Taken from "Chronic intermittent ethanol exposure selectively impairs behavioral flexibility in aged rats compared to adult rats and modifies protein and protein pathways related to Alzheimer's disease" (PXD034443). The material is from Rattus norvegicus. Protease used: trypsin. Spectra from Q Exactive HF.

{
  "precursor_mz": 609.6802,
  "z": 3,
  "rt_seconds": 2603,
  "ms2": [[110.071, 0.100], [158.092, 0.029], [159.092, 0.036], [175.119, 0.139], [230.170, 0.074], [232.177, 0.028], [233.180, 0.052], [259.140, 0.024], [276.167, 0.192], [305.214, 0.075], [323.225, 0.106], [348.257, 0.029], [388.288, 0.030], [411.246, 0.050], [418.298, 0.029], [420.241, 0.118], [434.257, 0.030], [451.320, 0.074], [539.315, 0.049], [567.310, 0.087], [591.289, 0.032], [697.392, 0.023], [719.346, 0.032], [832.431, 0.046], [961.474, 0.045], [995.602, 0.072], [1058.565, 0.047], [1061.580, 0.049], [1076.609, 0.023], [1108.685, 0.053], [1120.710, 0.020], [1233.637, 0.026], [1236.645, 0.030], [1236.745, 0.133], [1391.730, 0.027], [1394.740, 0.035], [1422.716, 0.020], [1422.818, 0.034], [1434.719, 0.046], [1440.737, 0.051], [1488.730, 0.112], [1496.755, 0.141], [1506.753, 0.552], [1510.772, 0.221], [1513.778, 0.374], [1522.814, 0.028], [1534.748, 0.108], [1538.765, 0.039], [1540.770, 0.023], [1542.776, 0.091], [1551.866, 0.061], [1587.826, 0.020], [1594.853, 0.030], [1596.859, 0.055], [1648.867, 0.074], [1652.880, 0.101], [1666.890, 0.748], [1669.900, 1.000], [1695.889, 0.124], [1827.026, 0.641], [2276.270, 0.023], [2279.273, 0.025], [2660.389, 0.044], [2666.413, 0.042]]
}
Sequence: [TMTpro]-EK[TMTpro]EIQWETR
Match confidence: 90%
Other contenders: none
Elemental formula: C69[13C]14H133N17[15N]4O24
Precursor mass error: +0.2 ppm
Share of listed intensity explained: 25%
Bonds covered: 8 of 8
Protein match: Oxysterol-binding protein (Osbpl9, A0A8I6ANM6)
Residues: 727-735
Species: Rattus norvegicus
Observed mass: 1826.019 Da
Residues the ladder does not order: none
Identified fragments:
175.119,y1+
276.167,y2+
591.289,y4+
719.346,y5+
832.431,y6+
961.474,y7+
697.392,y8++
434.257,b1+
995.602,b3+
1108.685,b4+
1236.745,b5+
1422.818,b6+
1551.866,b7+
158.092,y1-NH3+
259.140,y2-NH3+
1827.026,precursor+
159.092,imm W
305.214,tag ion